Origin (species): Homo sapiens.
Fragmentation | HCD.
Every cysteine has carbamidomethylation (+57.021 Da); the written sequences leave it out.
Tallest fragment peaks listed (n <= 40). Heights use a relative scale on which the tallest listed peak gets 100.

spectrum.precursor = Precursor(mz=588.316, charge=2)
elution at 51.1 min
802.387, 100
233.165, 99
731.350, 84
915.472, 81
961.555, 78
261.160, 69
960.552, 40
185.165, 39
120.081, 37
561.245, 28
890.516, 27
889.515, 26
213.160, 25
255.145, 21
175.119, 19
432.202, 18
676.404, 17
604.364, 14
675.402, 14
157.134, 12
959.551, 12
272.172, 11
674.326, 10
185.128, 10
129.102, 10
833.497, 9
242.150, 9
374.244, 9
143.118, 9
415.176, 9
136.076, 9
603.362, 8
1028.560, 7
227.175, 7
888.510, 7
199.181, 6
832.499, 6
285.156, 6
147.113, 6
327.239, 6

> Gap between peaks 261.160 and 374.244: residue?
The step is 113.084; leucine or isoleucine (L/I) has residue mass 113.084 and matches it.

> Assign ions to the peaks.
175.119 y1 +R, 272.172 y2 +P, 432.202 y3 +C, 561.245 y4 +E, 674.326 y5 +I, 731.350 y6 +G, 802.387 y7 +A, 915.472 y8 +L, 1028.560 y9 +L, 261.160 b2 +FL, 374.244 b3 +L, 255.145 y2-NH3, 415.176 y3-NH3, 233.165 a2, 157.134 int LA-CO, 185.128 int LA, 199.181 int LL-CO, 227.175 int LL, 242.150 int LAG, 120.081 F immonium

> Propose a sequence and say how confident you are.
FLLAGIECPR
Reliability: almost certain, 99%
Other candidates: none close

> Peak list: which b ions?
b2 and b3.